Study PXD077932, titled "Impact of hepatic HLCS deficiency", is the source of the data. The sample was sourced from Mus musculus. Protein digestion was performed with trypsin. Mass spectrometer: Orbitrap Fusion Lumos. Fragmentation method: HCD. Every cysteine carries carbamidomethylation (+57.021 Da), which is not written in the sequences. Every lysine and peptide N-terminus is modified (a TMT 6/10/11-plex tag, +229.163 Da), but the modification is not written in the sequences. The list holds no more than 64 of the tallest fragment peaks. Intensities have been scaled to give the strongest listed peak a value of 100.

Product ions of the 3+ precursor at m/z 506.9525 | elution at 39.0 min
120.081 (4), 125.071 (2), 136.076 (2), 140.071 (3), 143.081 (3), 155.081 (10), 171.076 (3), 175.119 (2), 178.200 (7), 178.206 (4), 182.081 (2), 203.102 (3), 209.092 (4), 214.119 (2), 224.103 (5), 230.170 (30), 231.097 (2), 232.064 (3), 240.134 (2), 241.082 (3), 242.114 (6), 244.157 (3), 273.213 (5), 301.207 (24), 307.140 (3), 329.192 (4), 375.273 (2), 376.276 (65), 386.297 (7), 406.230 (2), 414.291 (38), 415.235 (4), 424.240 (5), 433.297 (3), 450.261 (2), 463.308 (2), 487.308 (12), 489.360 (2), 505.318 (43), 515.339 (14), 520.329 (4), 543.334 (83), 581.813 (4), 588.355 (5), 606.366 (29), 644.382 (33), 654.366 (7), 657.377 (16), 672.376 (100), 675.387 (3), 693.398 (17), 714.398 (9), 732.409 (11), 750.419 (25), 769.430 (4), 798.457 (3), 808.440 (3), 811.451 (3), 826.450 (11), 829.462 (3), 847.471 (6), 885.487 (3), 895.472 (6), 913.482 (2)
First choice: ALEEPGSTEK
Estimated probability: 99%
Not ruled out: none close
Modified residues: only the fixed ones | Monoisotopic mass: 1517.8343 Da | From protein: MKIAA3013 protein (Scaf11, Q6ZPE9) | Species: Mus musculus | Neutral mass: 1517.836 Da | Order not shown by the fragments: none
Ions assigned:
- int PG, 155.081
- int TE-CO, 203.102
- int PGS-H2O, 224.103
- tag ion, 230.170
- int TE, 231.097
- int PGS, 242.114
- y2-H2O^2+, 244.157
- a1, 273.213
- b1, 301.207
- y1, 376.276
- a2, 386.297
- b2, 414.291
- y6-H2O^2+, 415.235
- y6^2+, 424.240
- y2-H2O, 487.308
- y2, 505.318
- a3, 515.339
- b3, 543.334
- y3-H2O, 588.355
- y3, 606.366
- a4, 644.382
- b4-H2O, 654.366
- b4, 672.376
- y4-H2O, 675.387
- y4, 693.398
- y5-H2O, 732.409
- y5, 750.419
- b5, 769.430
- a6, 798.457
- b6-H2O, 808.440
- b6, 826.450
- y6-H2O, 829.462
- y6, 847.471
- a7, 885.487
- b7-H2O, 895.472
- b7, 913.482